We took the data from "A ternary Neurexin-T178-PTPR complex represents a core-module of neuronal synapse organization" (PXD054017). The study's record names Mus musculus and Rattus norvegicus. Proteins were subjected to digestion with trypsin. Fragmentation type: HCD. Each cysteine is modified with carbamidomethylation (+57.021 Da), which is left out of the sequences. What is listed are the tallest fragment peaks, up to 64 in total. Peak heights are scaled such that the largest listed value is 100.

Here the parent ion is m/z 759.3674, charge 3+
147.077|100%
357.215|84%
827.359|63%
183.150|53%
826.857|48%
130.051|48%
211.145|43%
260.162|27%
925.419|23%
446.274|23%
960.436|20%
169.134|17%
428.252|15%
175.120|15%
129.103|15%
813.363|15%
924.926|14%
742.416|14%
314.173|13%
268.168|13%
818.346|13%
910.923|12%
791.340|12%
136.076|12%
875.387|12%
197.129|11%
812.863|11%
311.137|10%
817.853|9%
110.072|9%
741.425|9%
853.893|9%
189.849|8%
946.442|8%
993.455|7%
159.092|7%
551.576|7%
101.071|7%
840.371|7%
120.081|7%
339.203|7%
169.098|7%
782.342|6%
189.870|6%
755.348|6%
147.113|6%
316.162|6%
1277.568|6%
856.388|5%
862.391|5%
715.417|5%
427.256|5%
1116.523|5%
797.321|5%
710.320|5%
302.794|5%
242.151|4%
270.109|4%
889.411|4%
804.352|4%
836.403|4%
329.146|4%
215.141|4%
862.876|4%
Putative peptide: (fo)-DGKWQNVHFHCSGAPVAPLQ - uncertain; alternatively DGK(fo)WQNVHFHCSGAPVAPLQ - outside chance
The fragments leave the site open.
Peak annotations under the best match: 147.077 (y_1), 260.162 (y_2), 357.215 (y_3), 428.252 (y_4), 329.146 (b_3), 856.388 (b_7), 993.455 (b_8), 1277.568 (b_10), 791.340 (b_13++), 826.857 (b_14++), 875.387 (b_15++), 924.926 (b_16++), 960.436 (b_17++), 130.051 (y_1-NH3), 242.151 (y_2-H2O), 339.203 (y_3-H2O), 311.137 (b_3-H2O), 782.342 (b_13-H2O++), 817.853 (b_14-H2O++), 818.346 (b_14-NH3++), 169.098 (internal AP), 169.134 (internal PV-CO), 183.150 (internal PL-CO), 197.129 (internal PV), 211.145 (internal PL), 268.168 (internal APV), 101.071 (imm(Q)), 110.072 (imm(H)), 120.081 (imm(F)), 159.092 (imm(W)), 827.359 (b_14++ isotope), 925.419 (b_16++ isotope)